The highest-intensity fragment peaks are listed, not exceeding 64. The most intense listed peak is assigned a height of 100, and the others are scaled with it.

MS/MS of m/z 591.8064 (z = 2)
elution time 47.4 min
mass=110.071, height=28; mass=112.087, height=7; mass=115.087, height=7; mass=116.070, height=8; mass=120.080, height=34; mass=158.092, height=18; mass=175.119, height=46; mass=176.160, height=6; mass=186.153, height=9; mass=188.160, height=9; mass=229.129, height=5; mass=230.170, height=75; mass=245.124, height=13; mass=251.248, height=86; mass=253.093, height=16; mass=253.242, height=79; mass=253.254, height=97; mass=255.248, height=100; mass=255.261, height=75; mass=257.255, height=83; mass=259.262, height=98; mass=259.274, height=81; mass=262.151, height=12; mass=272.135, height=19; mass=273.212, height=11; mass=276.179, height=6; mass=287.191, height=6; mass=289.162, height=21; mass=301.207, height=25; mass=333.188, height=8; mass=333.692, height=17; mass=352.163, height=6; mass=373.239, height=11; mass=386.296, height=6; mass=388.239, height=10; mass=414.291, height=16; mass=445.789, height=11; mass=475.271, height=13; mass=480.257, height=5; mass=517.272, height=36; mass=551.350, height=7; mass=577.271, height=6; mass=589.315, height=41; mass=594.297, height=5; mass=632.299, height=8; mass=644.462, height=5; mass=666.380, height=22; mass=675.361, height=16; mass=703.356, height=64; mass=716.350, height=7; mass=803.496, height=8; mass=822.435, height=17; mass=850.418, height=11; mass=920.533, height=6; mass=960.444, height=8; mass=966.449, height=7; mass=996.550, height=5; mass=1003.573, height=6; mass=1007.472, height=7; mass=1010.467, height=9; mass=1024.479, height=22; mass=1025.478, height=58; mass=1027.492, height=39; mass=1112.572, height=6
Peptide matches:
* (tmt)-GTSNNFASR - 99%
Molecular formula: C46[13C]4H80N15[15N]O17
Error: -0.8 ppm
Matched intensity: 25%
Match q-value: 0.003
Order not fixed by the main ion series: none
Assignments:
* 112.087 = imm R-NH3
* 120.080 = imm F
* 158.092 = y1-NH3
* 175.119 = y1
* 230.170 = intact tag
* 245.124 = y2-NH3
* 262.151 = y2
* 287.191 = b1
* 333.188 = y3
* 388.239 = b2
* 475.271 = b3
* 480.257 = y4
* 577.271 = y5-NH3
* 589.315 = b4
* 594.297 = y5
* 675.361 = a5
* 703.356 = b5
* 822.435 = a6
* 850.418 = b6

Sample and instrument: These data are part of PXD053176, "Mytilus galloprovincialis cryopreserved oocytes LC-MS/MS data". Species: Mytilus galloprovincialis. The peptides result from digestion with trypsin. Source instrument: LTQ Orbitrap Elite.